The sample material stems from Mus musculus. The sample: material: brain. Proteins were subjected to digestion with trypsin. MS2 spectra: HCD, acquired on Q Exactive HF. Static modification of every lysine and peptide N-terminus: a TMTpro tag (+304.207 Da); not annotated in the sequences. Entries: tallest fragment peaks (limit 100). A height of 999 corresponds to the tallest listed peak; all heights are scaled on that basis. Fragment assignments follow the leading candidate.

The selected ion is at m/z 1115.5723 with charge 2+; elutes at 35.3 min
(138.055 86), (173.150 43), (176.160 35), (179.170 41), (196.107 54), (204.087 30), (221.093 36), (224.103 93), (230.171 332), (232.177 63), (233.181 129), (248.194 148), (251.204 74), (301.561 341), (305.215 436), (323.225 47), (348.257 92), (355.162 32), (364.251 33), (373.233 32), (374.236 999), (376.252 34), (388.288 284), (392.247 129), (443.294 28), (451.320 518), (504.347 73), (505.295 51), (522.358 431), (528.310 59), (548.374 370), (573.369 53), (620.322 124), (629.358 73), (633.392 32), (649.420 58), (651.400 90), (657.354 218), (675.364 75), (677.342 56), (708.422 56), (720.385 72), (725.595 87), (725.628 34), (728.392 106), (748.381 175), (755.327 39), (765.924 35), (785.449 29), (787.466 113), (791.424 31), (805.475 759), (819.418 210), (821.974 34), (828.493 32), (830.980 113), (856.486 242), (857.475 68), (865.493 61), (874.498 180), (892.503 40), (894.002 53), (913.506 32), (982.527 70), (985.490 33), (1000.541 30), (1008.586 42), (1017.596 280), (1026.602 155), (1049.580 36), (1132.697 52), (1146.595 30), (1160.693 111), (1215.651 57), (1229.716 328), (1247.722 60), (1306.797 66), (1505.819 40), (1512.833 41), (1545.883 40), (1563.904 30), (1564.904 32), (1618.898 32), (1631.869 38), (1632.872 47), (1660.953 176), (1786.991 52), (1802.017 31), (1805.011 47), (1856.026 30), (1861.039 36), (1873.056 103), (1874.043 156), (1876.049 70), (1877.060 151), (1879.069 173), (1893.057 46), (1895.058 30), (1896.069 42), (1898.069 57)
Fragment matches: y1 +K 451.320; y2 +A 522.358; y3 +E 651.400; y4 +G 708.422; y5 +P 805.475; b4 755.327; y2-H2O 504.347; y3-H2O 633.392; y5-H2O 787.466; y6-H3PO4 874.498; y7-H3PO4 1306.797; y10-H3PO4 1563.904; y11-H3PO4 1660.953; y11-H3PO4²⁺ 830.980; b3-H3PO4 528.310; b4-H3PO4 657.354; b5-H3PO4 728.392; b6-H3PO4 1160.693; int. PGEA 355.162; intact tag 305.215; y10-H3PO4 isotope 1564.904
Best match: S[+79.9663]PGEAKS[+79.9663]PGEAK - secure
Modifications: phosphorylation on S1 and phosphorylation on S7
Chemical formula: C72[13C]21H157N17[15N]6O34P2
Calculated monoisotopic mass: 2229.1265 Da
Error: +1.6 ppm
Share of listed intensity explained: 32%
Backbone bonds with an ion: 6 of 11
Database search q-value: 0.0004
Taxon: Mus musculus
Order not shown by the fragments: S1-E4, A5-S7